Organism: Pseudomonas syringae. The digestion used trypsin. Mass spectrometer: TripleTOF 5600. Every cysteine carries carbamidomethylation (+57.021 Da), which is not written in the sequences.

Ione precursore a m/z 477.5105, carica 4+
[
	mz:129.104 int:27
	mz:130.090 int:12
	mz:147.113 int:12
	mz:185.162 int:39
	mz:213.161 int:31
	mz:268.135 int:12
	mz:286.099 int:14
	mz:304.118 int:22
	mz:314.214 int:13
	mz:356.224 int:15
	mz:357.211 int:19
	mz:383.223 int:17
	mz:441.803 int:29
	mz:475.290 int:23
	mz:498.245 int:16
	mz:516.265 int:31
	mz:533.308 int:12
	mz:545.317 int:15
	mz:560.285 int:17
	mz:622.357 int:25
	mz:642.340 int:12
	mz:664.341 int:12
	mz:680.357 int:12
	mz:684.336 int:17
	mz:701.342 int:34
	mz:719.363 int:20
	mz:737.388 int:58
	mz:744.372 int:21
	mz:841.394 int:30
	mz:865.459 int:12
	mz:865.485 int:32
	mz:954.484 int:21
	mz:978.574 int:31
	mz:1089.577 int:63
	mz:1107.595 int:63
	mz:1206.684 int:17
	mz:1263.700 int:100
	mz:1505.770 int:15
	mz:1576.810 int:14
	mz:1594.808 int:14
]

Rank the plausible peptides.
IVTSDQGVELKDFTQVK, almost certain, 99%

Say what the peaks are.
1263.700 [y11]; 1107.595 [y9]; 1089.577 [y9-H2O]; 737.388 [y6]; 185.162 [a2]; 701.342 [b7]; 865.485 [y7]; 516.265 [b5]; 213.161 [b2]; 978.574 [y8]; 129.104 [y1-H2O]; 622.357 [y5]; 475.290 [y4]; 304.118 [int TSD]; 719.363 [y6-H2O]; 357.211 [y3-NH3]; 1206.684 [y10]; 383.223 [b4-H2O]; 1576.810 [y14-NH3]; 314.214 [b3]; 147.113 [y1]

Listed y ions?
y1, y4, y5, y6, y7, y8, y9, y10 and y11.